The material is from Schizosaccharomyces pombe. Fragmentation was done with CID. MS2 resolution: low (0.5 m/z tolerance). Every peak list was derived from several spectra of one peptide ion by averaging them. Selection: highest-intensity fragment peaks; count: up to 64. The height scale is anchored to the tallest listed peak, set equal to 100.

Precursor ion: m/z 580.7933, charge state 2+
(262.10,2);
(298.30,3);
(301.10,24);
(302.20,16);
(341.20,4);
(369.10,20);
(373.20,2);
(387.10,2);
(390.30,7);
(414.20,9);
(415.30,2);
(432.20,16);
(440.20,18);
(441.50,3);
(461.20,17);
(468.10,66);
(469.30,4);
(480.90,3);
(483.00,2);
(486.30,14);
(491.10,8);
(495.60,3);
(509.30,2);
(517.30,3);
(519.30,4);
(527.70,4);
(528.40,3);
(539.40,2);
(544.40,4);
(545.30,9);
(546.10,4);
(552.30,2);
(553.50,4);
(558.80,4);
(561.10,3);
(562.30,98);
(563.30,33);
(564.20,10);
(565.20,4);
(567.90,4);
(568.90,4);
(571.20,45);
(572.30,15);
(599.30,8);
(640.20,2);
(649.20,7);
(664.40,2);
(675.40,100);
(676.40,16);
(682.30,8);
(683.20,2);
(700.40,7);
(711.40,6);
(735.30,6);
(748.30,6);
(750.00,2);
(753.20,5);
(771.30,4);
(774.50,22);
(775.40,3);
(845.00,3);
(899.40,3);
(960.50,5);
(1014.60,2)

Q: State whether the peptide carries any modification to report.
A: Modifications to report: none.

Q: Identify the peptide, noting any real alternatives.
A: EADAVITAQDK (confidence 0.99)

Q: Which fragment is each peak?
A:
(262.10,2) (y2);
(298.30,3) (?);
(301.10,24) (?);
(302.20,16) (?);
(341.20,4) (?);
(369.10,20) (b4-H2O);
(373.20,2) (y3-NH3);
(387.10,2) (b4);
(390.30,7) (y3);
(414.20,9) (?);
(415.30,2) (?);
(432.20,16) (?);
(440.20,18) (?);
(441.50,3) (?);
(461.20,17) (y4);
(468.10,66) (?);
(469.30,4) (?);
(480.90,3) (?);
(483.00,2) (?);
(486.30,14) (b5);
(491.10,8) (?);
(495.60,3) (?);
(509.30,2) (?);
(517.30,3) (?);
(519.30,4) (?);
(527.70,4) (?);
(528.40,3) (?);
(539.40,2) (?);
(544.40,4) (y5-H2O);
(545.30,9) (y5-NH3);
(546.10,4) (?);
(552.30,2) (?);
(553.50,4) (?);
(558.80,4) (?);
(561.10,3) (?);
(562.30,98) (y5);
(563.30,33) (y5 isotope);
(564.20,10) (?);
(565.20,4) (?);
(567.90,4) (?);
(568.90,4) (?);
(571.20,45) (?);
(572.30,15) (?);
(599.30,8) (b6);
(640.20,2) (?);
(649.20,7) (?);
(664.40,2) (?);
(675.40,100) (y6);
(676.40,16) (y6 isotope);
(682.30,8) (b7-H2O);
(683.20,2) (b7-H2O isotope);
(700.40,7) (b7);
(711.40,6) (?);
(735.30,6) (?);
(748.30,6) (?);
(750.00,2) (?);
(753.20,5) (?);
(771.30,4) (?);
(774.50,22) (y7);
(775.40,3) (y7 isotope);
(845.00,3) (?);
(899.40,3) (b9);
(960.50,5) (y9);
(1014.60,2) (?)

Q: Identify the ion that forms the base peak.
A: m/z 675.40 represents y6, namely the last 6 residues (ITAQDK), charge 1+.

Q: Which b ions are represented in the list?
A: b4, b5, b6, b7 and b9.

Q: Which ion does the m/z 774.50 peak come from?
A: The peak at m/z 774.50 is the ion y7, which here means the last 7 residues (VITAQDK), charge 1+.